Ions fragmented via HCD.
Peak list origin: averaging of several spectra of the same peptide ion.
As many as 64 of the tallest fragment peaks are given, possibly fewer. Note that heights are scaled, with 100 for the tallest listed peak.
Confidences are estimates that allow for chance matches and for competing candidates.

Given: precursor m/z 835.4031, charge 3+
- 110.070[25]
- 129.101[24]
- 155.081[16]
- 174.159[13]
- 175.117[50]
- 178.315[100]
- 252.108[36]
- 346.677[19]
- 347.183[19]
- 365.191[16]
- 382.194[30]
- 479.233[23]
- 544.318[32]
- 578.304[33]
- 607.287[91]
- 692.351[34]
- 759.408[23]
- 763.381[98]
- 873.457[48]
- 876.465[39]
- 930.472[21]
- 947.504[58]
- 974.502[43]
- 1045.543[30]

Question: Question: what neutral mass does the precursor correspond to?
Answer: It comes to 2503.187 Da, via (m/z − 1.00728) × 3.

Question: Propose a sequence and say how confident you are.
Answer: {"HNINVNAIAPGY(+47.98)M(+15.99)ATNNTQQLR": "98%"}

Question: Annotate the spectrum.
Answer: 175.117 y1 | 544.318 y4 | 759.408 y6 | 873.457 y7 | 974.502 y8 | 1045.543 y9 | 252.108 b2 | 365.191 b3 | 479.233 b4 | 578.304 b5 | 692.351 b6 | 346.677 b6^2 | 763.381 b7 | 382.194 b7^2 | 876.465 b8 | 947.504 b9 | 347.183 b3-H2O | 930.472 b9-NH3 | 155.081 int(PG) | 110.070 H immonium

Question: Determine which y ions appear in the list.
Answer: y1, y4, y6, y7, y8 and y9.

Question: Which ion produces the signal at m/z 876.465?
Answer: m/z 876.465 is assigned as b8, that is, the first 8 residues (HNINVNAI), charge 1+.

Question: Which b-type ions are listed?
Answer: b2, b3, b4, b5, b6, b7, b8 and b9.